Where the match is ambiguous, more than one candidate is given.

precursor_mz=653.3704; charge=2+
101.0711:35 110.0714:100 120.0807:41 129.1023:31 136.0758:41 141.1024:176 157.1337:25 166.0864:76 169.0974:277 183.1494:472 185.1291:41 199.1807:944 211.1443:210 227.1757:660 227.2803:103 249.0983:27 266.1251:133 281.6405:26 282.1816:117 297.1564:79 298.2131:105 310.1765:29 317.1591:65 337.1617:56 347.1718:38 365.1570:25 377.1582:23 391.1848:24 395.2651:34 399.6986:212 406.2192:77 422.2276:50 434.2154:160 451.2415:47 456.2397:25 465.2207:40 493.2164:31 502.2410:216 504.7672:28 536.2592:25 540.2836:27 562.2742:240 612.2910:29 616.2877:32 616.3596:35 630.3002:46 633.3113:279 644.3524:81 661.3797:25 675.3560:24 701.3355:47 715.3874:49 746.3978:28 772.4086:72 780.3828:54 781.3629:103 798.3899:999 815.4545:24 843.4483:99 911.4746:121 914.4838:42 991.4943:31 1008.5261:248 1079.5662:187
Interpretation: LIAPLPAQHQAF
Estimated probability: 0.99
Chemical formula: C62H96N16O15 | Calculated monoisotopic mass: 1304.7241 Da | Error: +1.6 ppm | Cleavages seen: 8 of 11 | Order taken from the database: H9-A11
Identified fragments:
101.0711 35 immonium Q
110.0714 100 immonium H
120.0807 41 immonium F
129.1023 31 unassigned
136.0758 41 unassigned
141.1024 176 int. AP-CO
157.1337 25 int. IA-CO
166.0864 76 y1+
169.0974 277 int. AP
183.1494 472 int. PL-CO
185.1291 41 int. IA
199.1807 944 a2+
211.1443 210 int. PL
227.1757 660 b2+
227.2803 103 unassigned
249.0983 27 unassigned
266.1251 133 int. QH
281.6405 26 unassigned
282.1816 117 int. IAP
297.1564 79 int. PAQ
298.2131 105 b3+
310.1765 29 unassigned
317.1591 65 unassigned
337.1617 56 int. AQH
347.1718 38 y3-H2O+
365.1570 25 unassigned
377.1582 23 unassigned
391.1848 24 y7-NH3++
395.2651 34 b4+
399.6986 212 y7++
406.2192 77 unassigned
422.2276 50 unassigned
434.2154 160 int. PAQH
451.2415 47 unassigned
456.2397 25 y8++
465.2207 40 int. AQHQ
493.2164 31 unassigned
502.2410 216 y4+
504.7672 28 y9++
536.2592 25 unassigned
540.2836 27 y10++
562.2742 240 int. PAQHQ
612.2910 29 unassigned
616.2877 32 unassigned
616.3596 35 unassigned
630.3002 46 y5+
633.3113 279 int. PAQHQA
644.3524 81 int. PLPAQH
661.3797 25 unassigned
675.3560 24 unassigned
701.3355 47 y6+
715.3874 49 unassigned
746.3978 28 unassigned
772.4086 72 unassigned
780.3828 54 unassigned
781.3629 103 y7-NH3+
798.3899 999 y7+
815.4545 24 unassigned
843.4483 99 unassigned
911.4746 121 y8+
914.4838 42 unassigned
991.4943 31 y9-NH3+
1008.5261 248 y9+
1079.5662 187 y10+

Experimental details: The sample was digested using trypsin. Precursors were fragmented using HCD.